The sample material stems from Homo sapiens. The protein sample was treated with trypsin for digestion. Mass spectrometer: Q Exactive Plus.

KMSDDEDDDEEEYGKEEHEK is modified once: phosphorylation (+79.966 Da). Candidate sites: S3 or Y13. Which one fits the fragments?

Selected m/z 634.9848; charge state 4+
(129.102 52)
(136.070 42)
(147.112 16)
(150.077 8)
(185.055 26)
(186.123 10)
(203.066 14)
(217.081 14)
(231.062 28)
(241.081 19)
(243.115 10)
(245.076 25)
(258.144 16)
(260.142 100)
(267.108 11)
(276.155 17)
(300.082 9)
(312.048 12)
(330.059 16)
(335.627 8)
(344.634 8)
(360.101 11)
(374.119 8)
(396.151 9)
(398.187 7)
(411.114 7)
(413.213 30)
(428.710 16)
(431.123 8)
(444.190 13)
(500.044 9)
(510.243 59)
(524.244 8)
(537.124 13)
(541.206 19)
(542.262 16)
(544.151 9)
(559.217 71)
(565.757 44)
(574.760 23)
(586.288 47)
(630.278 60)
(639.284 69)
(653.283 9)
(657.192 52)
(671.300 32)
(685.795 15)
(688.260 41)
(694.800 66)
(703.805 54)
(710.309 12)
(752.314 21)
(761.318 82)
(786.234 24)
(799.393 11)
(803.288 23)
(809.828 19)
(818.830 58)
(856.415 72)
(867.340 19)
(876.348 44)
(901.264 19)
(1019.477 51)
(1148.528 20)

y8++ at 510.243, y10++ at 639.284 and y12++ at 761.318: consistent with S3, not with Y13. The site is S3, that is, KMS(ph)DDEDDDEEEYGKEEHEK.

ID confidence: almost certain
Ion assignments: 129.102 = y1-H2O+ | 147.112 = y1+ | 186.123 = internal-GK | 203.066 = internal-DD-CO | 217.081 = internal-DE-CO | 231.062 = internal-DD | 243.115 = b2-NH3+ | 245.076 = internal-DE | 258.144 = y2-H2O+ | 260.142 = b2+ | 267.108 = internal-EH | 276.155 = y2+ | 344.634 = b6-H3PO4++ | 360.101 = internal-DDE | 374.119 = internal-DEE | 396.151 = internal-EEH | 413.213 = y3+ | 428.710 = y7++ | 444.190 = b4-H3PO4+ | 510.243 = y8++ | 524.244 = y4-H2O+ | 542.262 = y4+ | 559.217 = b5-H3PO4+ | 565.757 = y9-H2O++ | 574.760 = y9++ | 630.278 = y10-H2O++ | 639.284 = y10++ | 653.283 = y5-H2O+ | 657.192 = b5+ | 671.300 = y5+ | 688.260 = b6-H3PO4+ | 694.800 = y11-H2O++ | 703.805 = y11++ | 752.314 = y12-H2O++ | 761.318 = y12++ | 786.234 = b6+ | 799.393 = y6+ | 803.288 = b7-H3PO4+ | 809.828 = y13-H2O++ | 818.830 = y13++ | 856.415 = y7+ | 867.340 = y14-H2O++ | 876.348 = y14++ | 901.264 = b7+ | 1019.477 = y8+ | 1148.528 = y9+